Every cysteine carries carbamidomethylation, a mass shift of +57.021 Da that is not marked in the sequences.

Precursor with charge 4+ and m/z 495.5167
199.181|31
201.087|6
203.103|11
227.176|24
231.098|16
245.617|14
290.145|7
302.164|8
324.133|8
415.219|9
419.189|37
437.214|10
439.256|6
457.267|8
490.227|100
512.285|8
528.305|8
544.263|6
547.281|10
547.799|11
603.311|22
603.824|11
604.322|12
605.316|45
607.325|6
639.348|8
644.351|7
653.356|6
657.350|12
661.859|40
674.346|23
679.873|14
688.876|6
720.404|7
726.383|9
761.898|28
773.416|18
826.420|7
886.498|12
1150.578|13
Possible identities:
  ILTEAEIDAHLVALAERD: almost certain
Mass error: +0.3 ppm
Explained intensity: 93%
Cleavages seen: 15 of 17
Protein match: Proteasome subunit alpha type-6 (PSMA6, P60900)
Position in protein: 229-246
Neutral mass: 1978.038 Da
Order taken from the database: R17-D18
Explained peaks:
199.181|31 a2
201.087|6 int EA
203.103|11 int TE-CO
227.176|24 b2
231.098|16 int TE
245.617|14 y4^2
290.145|7 y2
302.164|8 ?
324.133|8 int DAH
415.219|9 int LTEA
419.189|37 y3
437.214|10 int IDAH
439.256|6 b4-H2O
457.267|8 b4
490.227|100 y4
512.285|8 y9^2
528.305|8 b5
544.263|6 ?
547.281|10 b10^2
547.799|11 y10^2
603.311|22 y5
603.824|11 b11^2
604.322|12 b11^2+i
605.316|45 y11^2
607.325|6 ?
639.348|8 ?
644.351|7 b12-H2O^2
653.356|6 b12^2
657.350|12 b6
661.859|40 y12^2
674.346|23 y6
679.873|14 b13-H2O^2
688.876|6 b13^2
720.404|7 ?
726.383|9 y13^2
761.898|28 y14^2
773.416|18 y7
826.420|7 y15^2
886.498|12 y8
1150.578|13 ?

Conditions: Sample source (organism): Homo sapiens. Fragmentation was done with HCD.